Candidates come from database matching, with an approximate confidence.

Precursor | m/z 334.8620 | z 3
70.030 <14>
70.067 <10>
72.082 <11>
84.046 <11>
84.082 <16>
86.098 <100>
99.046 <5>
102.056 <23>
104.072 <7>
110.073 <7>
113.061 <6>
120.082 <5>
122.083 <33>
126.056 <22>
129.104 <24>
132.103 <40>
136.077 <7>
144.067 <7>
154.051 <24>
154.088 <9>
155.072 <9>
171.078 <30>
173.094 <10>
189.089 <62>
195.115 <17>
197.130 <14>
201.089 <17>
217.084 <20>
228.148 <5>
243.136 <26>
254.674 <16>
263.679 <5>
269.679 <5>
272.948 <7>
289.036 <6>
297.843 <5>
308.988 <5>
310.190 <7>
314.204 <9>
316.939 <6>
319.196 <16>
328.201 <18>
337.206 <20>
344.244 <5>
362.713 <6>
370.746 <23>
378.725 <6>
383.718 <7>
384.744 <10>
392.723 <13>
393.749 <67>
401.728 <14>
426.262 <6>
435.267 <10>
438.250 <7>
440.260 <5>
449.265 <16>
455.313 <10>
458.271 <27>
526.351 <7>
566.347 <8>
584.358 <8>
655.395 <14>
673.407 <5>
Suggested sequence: SEARVKAEL (90%)
PTMs: none; Molecular formula: C42H75N13O15; Calculated mass: 1001.5506 Da; Bond coverage: 3 of 8; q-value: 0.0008; Taxon: Homo sapiens; Order taken from the database: A3-E8
Marked peaks:
y1+	132.103
y7++	393.749
y8++	458.271
b2+	217.084
y2-H2O+	243.136
y7-H2O++	384.744
y8-H2O++	449.265
b7-H2O++	362.713
a2+	189.089
internal ARVK	455.313
imm V	72.082
imm E-H2O	84.046
imm K-NH3	84.082
imm L/I	86.098
imm E	102.056

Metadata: Sample organism: Homo sapiens. Conditions of this sample: strain: HAP1; material: cultured cells; extract: HLA class I immunopeptides (W6/32 immunoprecipitation). No protease digestion was performed before the peptides were measured. MS2 spectra: HCD, acquired on Q Exactive HF.